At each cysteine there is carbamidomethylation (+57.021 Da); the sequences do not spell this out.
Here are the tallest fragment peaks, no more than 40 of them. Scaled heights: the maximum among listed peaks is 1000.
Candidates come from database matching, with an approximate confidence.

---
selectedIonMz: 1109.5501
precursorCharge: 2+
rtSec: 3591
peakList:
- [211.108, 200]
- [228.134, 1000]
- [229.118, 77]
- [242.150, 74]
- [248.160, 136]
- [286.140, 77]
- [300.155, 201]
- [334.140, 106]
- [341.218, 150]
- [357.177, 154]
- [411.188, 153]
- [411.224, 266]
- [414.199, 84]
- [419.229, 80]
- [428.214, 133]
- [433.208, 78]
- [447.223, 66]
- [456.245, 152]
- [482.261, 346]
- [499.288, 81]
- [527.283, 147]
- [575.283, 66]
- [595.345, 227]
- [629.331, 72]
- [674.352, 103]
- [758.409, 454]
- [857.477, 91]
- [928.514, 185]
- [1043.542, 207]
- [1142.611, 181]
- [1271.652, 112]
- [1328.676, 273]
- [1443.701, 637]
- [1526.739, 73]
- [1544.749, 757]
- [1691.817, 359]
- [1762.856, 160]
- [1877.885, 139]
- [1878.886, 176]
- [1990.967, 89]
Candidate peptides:
1. VQLDAFTN[+0.9840]GEVDAVYLAYTK (60%)
2. VQLDAFTN[+0.9840]GEVDAVYIAYTK (35%)
Mass alone cannot separate the I and L versions.
Peak assignments for the first candidate: 228.134 [b2], 1544.749 [y14], 1443.701 [y13], 758.409 [y6], 1691.817 [y15], 482.261 [y4], 1328.676 [y12], 411.224 [y3], 595.345 [y5], 1043.542 [y9], 300.155 [internal LDA], 211.108 [b2-NH3], 928.514 [y8], 1142.611 [y10], 1878.886 [y17 iso1], 1762.856 [y16], 357.177 [internal QLD], 456.245 [b4], 341.218 [b3], 527.283 [b5], 1877.885 [y17], 248.160 [y2], 428.214 [internal QLDA], 1271.652 [y11], 334.140 [internal DAF], 674.352 [b6], 857.477 [y7], 1990.967 [y18], 499.288 [a5], 229.118 [internal LD], 286.140 [internal GEV], 242.150 [internal QL], 1526.739 [y14-H2O], 447.223 [internal LDAF]

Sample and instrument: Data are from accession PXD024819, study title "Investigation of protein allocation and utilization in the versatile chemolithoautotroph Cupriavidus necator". Species: Cupriavidus necator H16. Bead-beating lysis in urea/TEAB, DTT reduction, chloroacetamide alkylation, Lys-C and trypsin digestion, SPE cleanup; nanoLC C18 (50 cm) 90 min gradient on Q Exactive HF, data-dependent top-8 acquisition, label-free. Recorded for this sample: strain: H16 (DSM 428); genome: GCA_000009285.2; material: whole cells; setting: chemostat steady state; medium: minimal medium, ammonium limitation (fructose carbon source); dilution rate: 0.25 per hour. Digested with trypsin. Measured on Q Exactive HF (HCD).